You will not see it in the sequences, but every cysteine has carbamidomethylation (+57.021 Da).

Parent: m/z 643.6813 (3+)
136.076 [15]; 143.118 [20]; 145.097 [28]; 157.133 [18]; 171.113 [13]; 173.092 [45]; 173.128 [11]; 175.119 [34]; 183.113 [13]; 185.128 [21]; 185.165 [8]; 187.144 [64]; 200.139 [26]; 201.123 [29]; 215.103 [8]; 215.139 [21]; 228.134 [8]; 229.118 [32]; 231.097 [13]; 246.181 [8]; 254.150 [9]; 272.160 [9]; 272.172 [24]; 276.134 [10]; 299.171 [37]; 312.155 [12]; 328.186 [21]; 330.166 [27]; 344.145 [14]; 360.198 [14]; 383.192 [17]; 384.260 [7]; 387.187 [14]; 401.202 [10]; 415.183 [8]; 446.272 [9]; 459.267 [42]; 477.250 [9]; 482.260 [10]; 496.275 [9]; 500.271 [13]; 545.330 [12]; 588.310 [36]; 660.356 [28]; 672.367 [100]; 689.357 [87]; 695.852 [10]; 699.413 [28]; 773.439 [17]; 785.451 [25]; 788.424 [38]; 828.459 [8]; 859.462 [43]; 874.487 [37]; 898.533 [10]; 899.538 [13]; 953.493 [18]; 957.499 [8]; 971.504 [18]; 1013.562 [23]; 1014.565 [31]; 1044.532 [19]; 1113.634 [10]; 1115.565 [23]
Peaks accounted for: y(1) at 175.119 | y(3) at 360.198 | y(4) at 459.267 | y(5) at 588.310 | y(6) at 689.357 | y(7) at 788.424 | y(8) at 859.462 | b(2) at 229.118 | b(3) at 344.145 | b(9) at 971.504 | b(9)-H2O at 953.493 | b(9)-H2O^2+ at 477.250 | a(2) at 201.123 | int. TVA-H2O at 254.150 | int. TVA at 272.160 | int. ETV-H2O at 312.155 | int. ETV at 330.166 | int. GLET at 401.202
Likeliest peptide: IDDVKGLETVAVTEVNAR (confidence 0.99)
Mods: none
Share of listed intensity explained: 34%
Bond coverage: 10 of 17
From protein: Chaperone SurA (surA, B6EL50)
Protein positions: 271-288
Species: Aliivibrio salmonicida
Residues whose order the peaks leave open: I1-D2, V4-T9, N16-A17

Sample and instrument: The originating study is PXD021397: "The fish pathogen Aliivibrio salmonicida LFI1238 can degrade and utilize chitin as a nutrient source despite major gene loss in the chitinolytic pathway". The analysed material came from Aliivibrio salmonicida LFI1238. Conditions of this sample: strain: LFI1238; medium: minimal medium with 1% beta-chitin as sole carbon source; time: mid-exponential phase. Digestion: trypsin. Data were collected with HCD fragmentation on Q Exactive.